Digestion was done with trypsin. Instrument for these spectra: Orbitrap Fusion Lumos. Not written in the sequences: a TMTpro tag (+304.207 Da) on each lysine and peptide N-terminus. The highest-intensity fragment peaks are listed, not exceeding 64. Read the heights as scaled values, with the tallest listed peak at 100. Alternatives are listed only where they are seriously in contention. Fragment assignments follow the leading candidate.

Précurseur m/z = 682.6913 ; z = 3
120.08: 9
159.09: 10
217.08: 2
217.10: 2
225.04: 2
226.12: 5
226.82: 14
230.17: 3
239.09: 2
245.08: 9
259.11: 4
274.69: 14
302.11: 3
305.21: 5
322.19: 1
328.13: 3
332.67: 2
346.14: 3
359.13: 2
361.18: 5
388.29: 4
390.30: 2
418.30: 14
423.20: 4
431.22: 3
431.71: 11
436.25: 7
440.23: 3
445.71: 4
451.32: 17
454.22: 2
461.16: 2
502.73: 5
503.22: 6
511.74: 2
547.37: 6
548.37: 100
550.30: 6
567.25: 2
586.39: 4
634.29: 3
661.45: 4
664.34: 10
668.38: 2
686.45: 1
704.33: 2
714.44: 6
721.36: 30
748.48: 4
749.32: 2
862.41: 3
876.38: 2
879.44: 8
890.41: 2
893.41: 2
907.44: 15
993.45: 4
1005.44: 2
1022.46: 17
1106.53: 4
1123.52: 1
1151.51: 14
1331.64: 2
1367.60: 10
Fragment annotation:
- immonium F, 120.08
- immonium W, 159.09
- int DE-CO, 217.08
- int DE, 245.08
- y2++, 274.69
- int WD, 302.11
- tag ion, 305.21
- int GWD, 359.13
- b1+, 436.25
- y1+, 451.32
- y2+, 548.37
- b2+, 550.30
- y3+, 661.45
- b3+, 664.34
- b4-NH3+, 704.33
- b4+, 721.36
- y4+, 748.48
- a5+, 879.44
- b5-NH3+, 890.41
- b5+, 907.44
- b6-NH3+, 1005.44
- b6+, 1022.46
- a7+, 1123.52
- b7+, 1151.51
- b9-H2O+, 1367.60
Top hit: MNNGWDEFSIPK
Posterior probability: 99%
Other candidates: none in contention
Monoisotopic mass: 2045.0537 Da | Error: -0.8 ppm | Share of listed intensity explained: 67% | Bond coverage: 11 of 11 | Neutral mass: 2045.052 Da | Order taken from the database: none
Likely interfering peptide: IPAQPQLMLDMEQAR (3+, m/z 682.37): b3+ 586.39, y5+ 634.29, b4+ 714.44, y6+ 749.32, y8+ 993.45, y9+ 1106.53, y11+ 1331.64